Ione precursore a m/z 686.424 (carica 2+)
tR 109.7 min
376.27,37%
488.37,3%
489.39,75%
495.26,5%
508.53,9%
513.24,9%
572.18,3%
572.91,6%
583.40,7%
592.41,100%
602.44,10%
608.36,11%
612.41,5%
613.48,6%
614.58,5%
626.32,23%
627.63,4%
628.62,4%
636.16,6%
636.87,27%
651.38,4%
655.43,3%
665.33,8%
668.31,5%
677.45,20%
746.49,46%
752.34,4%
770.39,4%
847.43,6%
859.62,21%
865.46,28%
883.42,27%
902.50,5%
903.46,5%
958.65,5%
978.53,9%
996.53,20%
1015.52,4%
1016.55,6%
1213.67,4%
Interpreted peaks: {"y1 +K(tmt)": 376.27, "y2 +L": 489.39, "y3 +I": 602.44, "y5 +GS": 746.49, "y6 +L": 859.62, "y7 +V": 958.65, "y9^2 +PQ": 592.41, "b5": 513.24, "b6 +L": 626.32, "b8 +GS": 770.39, "b9 +I": 883.42, "b10 +L": 996.53, "y9-H2O^2": 583.40, "b5-H2O": 495.26, "b6-H2O": 608.36, "b7-H2O": 665.33, "b8-H2O": 752.34, "b9-H2O": 865.46, "b10-H2O": 978.53, "a7": 655.43, "p-H2O^2": 677.45}
Possible sequences:
* TSPQVLGSILK(tmt): 99%
Mods: a TMT 6/10/11-plex tag on K11
Elemental formula: C59[13C]4H111N14[15N]O18
Theoretical neutral mass: 1370.8336 Da
Matched intensity: 80%
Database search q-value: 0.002
Observed mass: 1370.833 Da

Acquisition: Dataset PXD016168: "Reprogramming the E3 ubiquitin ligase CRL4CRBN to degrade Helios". The sample originates from Homo sapiens. The sample: run type: fraction series; strain: Jurkat; material: cells; health: T-cell acute lymphoblastic leukemia cell line; time: 4 hours; tmt channels: vehicle (DMSO) x3, ALV1 1 µM, ALV2 1 µM; fraction: 2. The protein sample was treated with trypsin for digestion. Instrument: Orbitrap Fusion Lumos (fragmentation by CID). Fragment tolerance: 0.5 m/z.